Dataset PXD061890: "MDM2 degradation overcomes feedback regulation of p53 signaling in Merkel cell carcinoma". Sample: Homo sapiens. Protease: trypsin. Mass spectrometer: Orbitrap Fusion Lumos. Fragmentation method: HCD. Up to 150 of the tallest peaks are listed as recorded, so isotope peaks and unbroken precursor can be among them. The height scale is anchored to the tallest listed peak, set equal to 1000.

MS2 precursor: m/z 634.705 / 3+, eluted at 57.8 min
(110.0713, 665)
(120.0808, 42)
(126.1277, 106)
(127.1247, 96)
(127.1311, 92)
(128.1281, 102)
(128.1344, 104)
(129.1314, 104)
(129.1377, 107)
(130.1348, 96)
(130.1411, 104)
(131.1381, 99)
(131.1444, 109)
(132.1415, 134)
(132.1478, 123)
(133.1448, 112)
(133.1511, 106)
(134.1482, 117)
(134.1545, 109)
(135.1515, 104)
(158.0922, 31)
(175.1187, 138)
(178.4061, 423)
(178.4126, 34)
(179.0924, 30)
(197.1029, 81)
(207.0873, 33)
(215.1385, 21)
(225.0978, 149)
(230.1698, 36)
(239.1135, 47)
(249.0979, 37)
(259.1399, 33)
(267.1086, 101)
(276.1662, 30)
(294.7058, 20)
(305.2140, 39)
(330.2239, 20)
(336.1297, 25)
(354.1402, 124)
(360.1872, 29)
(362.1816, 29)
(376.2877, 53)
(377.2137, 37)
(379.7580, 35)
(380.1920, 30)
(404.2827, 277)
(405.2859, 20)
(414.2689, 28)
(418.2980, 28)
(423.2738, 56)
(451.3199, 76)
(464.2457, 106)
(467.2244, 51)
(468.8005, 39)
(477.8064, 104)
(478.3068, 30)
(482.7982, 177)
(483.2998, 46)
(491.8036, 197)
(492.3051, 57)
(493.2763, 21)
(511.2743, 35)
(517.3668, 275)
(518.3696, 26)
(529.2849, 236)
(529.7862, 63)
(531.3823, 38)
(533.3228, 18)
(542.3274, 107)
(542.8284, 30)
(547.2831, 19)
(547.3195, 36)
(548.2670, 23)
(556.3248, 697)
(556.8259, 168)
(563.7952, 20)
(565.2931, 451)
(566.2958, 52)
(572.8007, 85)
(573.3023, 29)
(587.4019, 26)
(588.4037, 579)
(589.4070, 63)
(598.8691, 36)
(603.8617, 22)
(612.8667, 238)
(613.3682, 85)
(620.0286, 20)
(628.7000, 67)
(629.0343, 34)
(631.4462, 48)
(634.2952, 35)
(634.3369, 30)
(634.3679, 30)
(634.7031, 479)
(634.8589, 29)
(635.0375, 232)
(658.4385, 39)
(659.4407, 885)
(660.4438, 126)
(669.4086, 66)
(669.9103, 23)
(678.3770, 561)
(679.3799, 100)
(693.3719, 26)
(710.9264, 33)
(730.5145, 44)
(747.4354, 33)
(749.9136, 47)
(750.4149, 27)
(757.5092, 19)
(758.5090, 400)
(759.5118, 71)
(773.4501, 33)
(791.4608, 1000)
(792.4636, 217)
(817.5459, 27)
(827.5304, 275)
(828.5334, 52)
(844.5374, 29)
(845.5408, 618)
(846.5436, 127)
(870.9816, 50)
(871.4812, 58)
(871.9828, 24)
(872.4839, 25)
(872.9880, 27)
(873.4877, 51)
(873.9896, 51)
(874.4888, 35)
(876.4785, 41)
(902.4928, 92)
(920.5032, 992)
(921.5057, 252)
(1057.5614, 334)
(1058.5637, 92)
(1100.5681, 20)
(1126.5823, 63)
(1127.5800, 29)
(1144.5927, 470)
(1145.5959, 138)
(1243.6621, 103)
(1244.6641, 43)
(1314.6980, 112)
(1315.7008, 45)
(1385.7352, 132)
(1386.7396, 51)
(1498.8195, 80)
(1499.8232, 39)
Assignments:
- y1, 175.1187
- y2, 276.1662
- y3, 377.2137
- y4, 464.2457
- y5, 565.2931
- y6, 678.3770
- y7, 791.4608
- y8, 920.5032
- y9, 1057.5614
- y9++, 529.2849
- y10, 1144.5927
- y10++, 572.8007
- y11, 1243.6621
- y12, 1314.6980
- y13, 1385.7352
- y13++, 693.3719
- y14, 1498.8195
- y14++, 749.9136
- b1, 404.2827
- b2, 517.3668
- b3, 588.4037
- b4, 659.4407
- b5, 758.5090
- b6, 845.5408
- b7++, 491.8036
- b8++, 556.3248
- b9++, 612.8667
- b10++, 669.4086
- y1-NH3, 158.0922
- y2-NH3, 259.1399
- y3-NH3, 360.1872
- y5-H2O, 547.2831
- y5-NH3, 548.2670
- y7-H2O, 773.4501
- y8-H2O, 902.4928
- y10-H2O, 1126.5823
- y10-H2O++, 563.7952
- b6-H2O, 827.5304
- b7-H2O++, 482.7982
- b8-H2O++, 547.3195
- b9-H2O++, 603.8617
- b11-H2O++, 710.9264
- a1, 376.2877
- a4, 631.4462
- a5, 730.5145
- a6, 817.5459
- p-H2O+++, 628.7000
- p+++, 634.7031
- internal SH-CO, 197.1029
- internal SH-H2O, 207.0873
- internal IT, 215.1385
- internal SH, 225.0978
- internal HE-CO, 239.1135
- internal HE-H2O, 249.0979
- internal HE, 267.1086
- internal SHE-H2O, 336.1297
- internal SHE, 354.1402
- internal HEL-H2O, 362.1816
- internal HEL, 380.1920
- internal SHEL, 467.2244
- internal HELI, 493.2763
- imm H, 110.0713
- cleaved tag, 305.2140
- reporter ion, 126.1277
- reporter ion, 127.1247
- reporter ion, 127.1311
- reporter ion, 128.1281
- reporter ion, 128.1344
- reporter ion, 129.1314
- reporter ion, 129.1377
- reporter ion, 130.1348
- reporter ion, 130.1411
- reporter ion, 131.1381
- reporter ion, 131.1444
- reporter ion, 132.1415
- reporter ion, 132.1478
- reporter ion, 133.1448
- reporter ion, 133.1511
- reporter ion, 134.1482
- reporter ion, 134.1545
- reporter ion, 135.1515
- b1 M+1, 405.2859
- b7-H2O++ M+1, 483.2998
- b7++ M+1, 492.3051
- b2 M+1, 518.3696
- y9++ M+1, 529.7862
- b8++ M+1, 556.8259
- y5 M+1, 566.2958
- y10++ M+1, 573.3023
- b3 M+1, 589.4070
- b9++ M+1, 613.3682
- p-H2O+++ M+1, 629.0343
- p+++ M+1, 635.0375
- b4 M+1, 660.4438
- b10++ M+1, 669.9103
- y6 M+1, 679.3799
- y14++ M+1, 750.4149
- b5 M+1, 759.5118
- y7 M+1, 792.4636
- b6-H2O M+1, 828.5334
- b6 M+1, 846.5436
- y8 M+1, 921.5057
- y9 M+1, 1058.5637
- y10-H2O M+1, 1127.5800
- y10 M+1, 1145.5959
- y11 M+1, 1244.6641
- y12 M+1, 1315.7008
- y13 M+1, 1386.7396
- y14 M+1, 1499.8232
Proposed peptide: (+304.21)-VIAAVSHELITSTTR
Assignment confidence: 99%
Runners-up: none close
Modifications: a TMTpro tag on the N-terminus
Molecular formula: C77[13C]7H145N21[15N]2O26
Calculated monoisotopic mass: 1901.0907 Da
Share of listed intensity explained: 89%
Bond coverage: 14 of 14
Protein: Huntingtin (HTT, P42858)
Location: 1005-1019
Stretches of unproven order: none